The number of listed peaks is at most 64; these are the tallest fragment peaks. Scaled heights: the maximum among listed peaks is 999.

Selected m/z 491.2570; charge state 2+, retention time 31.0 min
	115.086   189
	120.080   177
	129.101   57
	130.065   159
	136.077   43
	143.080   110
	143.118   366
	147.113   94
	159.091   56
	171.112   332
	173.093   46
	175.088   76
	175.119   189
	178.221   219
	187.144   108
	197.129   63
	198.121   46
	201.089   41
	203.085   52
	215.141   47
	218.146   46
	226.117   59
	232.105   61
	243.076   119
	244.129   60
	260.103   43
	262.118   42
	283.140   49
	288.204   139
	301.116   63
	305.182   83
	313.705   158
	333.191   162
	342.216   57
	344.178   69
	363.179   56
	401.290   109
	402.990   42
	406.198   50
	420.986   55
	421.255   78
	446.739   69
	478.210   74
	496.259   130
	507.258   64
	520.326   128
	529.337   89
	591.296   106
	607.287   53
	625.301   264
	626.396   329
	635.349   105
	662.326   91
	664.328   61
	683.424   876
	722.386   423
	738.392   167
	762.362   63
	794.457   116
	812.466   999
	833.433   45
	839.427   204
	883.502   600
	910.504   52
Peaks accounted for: y1 +K (147.11), y2 +W (333.19), y3 +Y (496.26), y4 +E (625.30), y5 +L (738.39), y6 +T (839.43), b2 +AA (143.08), b3 +T (244.13), y1-H2O (129.10), y4-H2O (607.29), y7-H2O^2 (446.74), b3-H2O (226.12), a2 (115.09), immonium Y (136.08), immonium W (159.09)
Top hit: AATLEYWK
Assignment confidence: 0.99
Mods: none; Elemental formula: C47H68N10O13; Calculated mass: 980.4967 Da; Precursor error: +2.8 ppm; Bond coverage: 6 of 7; Protein match: Uncharacterized protein (I4F81_005190, A0ACC3BXJ3)

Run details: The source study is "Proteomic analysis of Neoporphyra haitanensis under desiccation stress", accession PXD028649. Sample species: Pyropia haitanensis. Sample conditions: material: thalli; treatment: hydrated (control). Peptides were produced with trypsin as the protease. Setup: Orbitrap Fusion Lumos, HCD.